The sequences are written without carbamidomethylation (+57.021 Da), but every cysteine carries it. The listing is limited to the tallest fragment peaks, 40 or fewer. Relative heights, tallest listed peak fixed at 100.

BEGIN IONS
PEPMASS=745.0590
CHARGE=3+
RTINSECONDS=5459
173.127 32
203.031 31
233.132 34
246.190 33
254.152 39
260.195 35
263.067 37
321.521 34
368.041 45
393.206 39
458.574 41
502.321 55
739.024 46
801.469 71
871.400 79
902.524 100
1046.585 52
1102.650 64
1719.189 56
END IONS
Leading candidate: EGIDDLLDM[Oxidation]ISLTAEVLELK (prob. 0.90)
Mods: oxidation on M9; Molecular formula: C97H165N21O36S; Precursor mass error: +4.7 ppm; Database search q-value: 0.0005; Source protein: Translation initiation factor IF-2 (infB, B0MD24); Measured neutral mass: 2232.155 Da; Residues the ladder does not order: E1-D8, M9-L12, A14-V16, L17-E18, L19-K20
What each peak is:
mz,ion
260.195,y2
502.321,y4
801.469,y7
902.524,y8
871.400,b8
263.067,int DM[Oxidation]

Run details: Species listed for the study: Anaerostipes caccae and Pseudoramibacter alactolyticus. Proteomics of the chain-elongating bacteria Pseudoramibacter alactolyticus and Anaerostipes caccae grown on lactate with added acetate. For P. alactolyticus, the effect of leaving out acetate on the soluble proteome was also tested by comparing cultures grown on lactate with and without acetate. Conditions of this sample: material: cells; time: mid-exponential phase. Proteins were digested with trypsin. Instrument and fragmentation method: Q Exactive, HCD.